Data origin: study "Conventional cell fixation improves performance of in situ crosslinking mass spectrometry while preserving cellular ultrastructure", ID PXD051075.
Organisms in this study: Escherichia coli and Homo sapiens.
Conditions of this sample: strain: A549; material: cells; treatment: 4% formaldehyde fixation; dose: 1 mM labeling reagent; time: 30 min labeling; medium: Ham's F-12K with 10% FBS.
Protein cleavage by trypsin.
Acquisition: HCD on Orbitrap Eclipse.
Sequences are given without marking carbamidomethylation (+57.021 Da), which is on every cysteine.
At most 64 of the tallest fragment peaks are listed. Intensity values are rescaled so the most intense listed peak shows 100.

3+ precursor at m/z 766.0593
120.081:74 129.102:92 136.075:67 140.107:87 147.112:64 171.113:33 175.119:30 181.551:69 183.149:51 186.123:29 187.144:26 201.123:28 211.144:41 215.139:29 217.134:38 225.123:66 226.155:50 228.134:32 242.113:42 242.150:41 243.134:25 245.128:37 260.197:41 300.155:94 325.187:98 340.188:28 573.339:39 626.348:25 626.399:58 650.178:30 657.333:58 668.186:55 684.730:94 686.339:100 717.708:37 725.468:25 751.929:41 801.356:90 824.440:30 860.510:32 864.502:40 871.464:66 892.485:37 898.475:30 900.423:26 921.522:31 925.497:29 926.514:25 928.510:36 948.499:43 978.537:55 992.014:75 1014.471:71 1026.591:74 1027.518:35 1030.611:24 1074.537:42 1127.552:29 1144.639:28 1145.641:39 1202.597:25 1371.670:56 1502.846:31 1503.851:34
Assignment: LGEINVIGEPFLNVN[Deamidated]CEHIK
Conf.: moderate
Ion assignments:
| m/z | ion |
|---|---|
| 120.081 | imm(F) |
| 129.102 | y1-H2O |
| 147.112 | y1 |
| 171.113 | b2 |
| 260.197 | y2 |
| 300.155 | b3 |
| 626.348 | b6 |
| 801.356 | y6 |
| 900.423 | y7 |
| 925.497 | b9 |
| 1014.471 | y8 |
| 1127.552 | y9 |
| 1371.670 | y11 |